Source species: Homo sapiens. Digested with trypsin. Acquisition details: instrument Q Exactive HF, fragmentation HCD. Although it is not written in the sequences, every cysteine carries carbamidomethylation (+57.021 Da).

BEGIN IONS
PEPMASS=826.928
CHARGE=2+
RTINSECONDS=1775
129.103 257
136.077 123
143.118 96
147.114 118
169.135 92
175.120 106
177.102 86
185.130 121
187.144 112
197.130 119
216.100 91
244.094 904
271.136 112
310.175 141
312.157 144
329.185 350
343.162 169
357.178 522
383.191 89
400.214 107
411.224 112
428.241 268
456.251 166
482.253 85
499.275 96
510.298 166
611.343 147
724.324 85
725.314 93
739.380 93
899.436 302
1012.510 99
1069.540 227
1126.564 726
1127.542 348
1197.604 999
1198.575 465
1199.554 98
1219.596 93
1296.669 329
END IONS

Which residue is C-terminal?
K = lysine.

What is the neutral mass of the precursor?
The calculation (m/z − 1.00728) × 2 returns 1651.841 Da.

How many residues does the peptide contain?
Residue count: 16.

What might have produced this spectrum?
GDALVAGGICQTSIYK - 0.99

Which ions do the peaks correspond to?
147.114 -> y1 | 310.175 -> y2 | 510.298 -> y4 | 611.343 -> y5 | 899.436 -> y7 | 1012.510 -> y8 | 1069.540 -> y9 | 1126.564 -> y10 | 1197.604 -> y11 | 1296.669 -> y12 | 244.094 -> b3 | 357.178 -> b4 | 456.251 -> b5 | 129.103 -> y1-H2O | 216.100 -> a3 | 329.185 -> a4 | 185.130 -> int AL | 136.077 -> imm. Y

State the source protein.
S-methylmethionine--homocysteine S-methyltransferase BHMT2 (BHMT2, Q9H2M3), residues 105 to 120.